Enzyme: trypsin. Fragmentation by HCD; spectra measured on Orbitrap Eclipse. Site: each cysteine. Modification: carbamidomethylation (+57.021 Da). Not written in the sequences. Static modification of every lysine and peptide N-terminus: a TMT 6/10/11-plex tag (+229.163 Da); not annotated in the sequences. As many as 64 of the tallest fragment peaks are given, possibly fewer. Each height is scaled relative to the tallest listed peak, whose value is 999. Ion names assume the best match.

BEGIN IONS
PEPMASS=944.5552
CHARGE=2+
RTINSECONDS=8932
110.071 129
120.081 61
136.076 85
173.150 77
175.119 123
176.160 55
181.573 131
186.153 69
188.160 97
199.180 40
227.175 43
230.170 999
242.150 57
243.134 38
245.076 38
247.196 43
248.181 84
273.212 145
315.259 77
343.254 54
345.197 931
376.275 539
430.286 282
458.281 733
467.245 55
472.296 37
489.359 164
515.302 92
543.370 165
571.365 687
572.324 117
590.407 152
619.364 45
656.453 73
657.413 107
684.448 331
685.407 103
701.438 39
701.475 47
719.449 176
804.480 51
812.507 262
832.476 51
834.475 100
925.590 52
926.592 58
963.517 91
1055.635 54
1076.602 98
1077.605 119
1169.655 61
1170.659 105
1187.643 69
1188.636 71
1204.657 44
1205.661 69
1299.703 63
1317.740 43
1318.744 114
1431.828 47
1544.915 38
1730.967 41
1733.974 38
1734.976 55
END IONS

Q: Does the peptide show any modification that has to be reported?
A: No reportable modification.

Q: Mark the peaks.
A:
y1 +K	376.275
y2 +L	489.359
y3 +T	590.407
y4 +E	719.449
y5 +D	834.475
y6 +E	963.517
y7 +L	1076.602
y8 +Q	1204.657
y9 +L	1317.740
b1 +D	345.197
b2 +L	458.281
b3 +L	571.365
b4 +L	684.448
b5 +Q	812.507
b6 +L	925.590
b8 +ED	1169.655
y4-H2O	701.438
y8-NH3	1187.643
a2	430.286
a3	543.370
a4	656.453
LL-CO internal	199.180
LL internal	227.175
LQ internal	242.150
LE internal	243.134
ED internal	245.076
whole tag	230.170
b6 iso1	926.592
y7 iso1	1077.605
y8-NH3 iso1	1188.636

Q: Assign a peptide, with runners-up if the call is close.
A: DLLLQLEDETLK
Posterior probability: 99%

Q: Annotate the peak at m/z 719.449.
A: The signal at m/z 719.449 is annotated y4: the last 4 residues (ETLK), charge 1+.

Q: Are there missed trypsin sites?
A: No missed cleavages.

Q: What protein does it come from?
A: Amyloid beta precursor protein binding family B member 1 (Apbb1, Q9QXJ1), residues 421 to 432.

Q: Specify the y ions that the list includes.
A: y1, y2, y3, y4, y5, y6, y7, y8 and y9.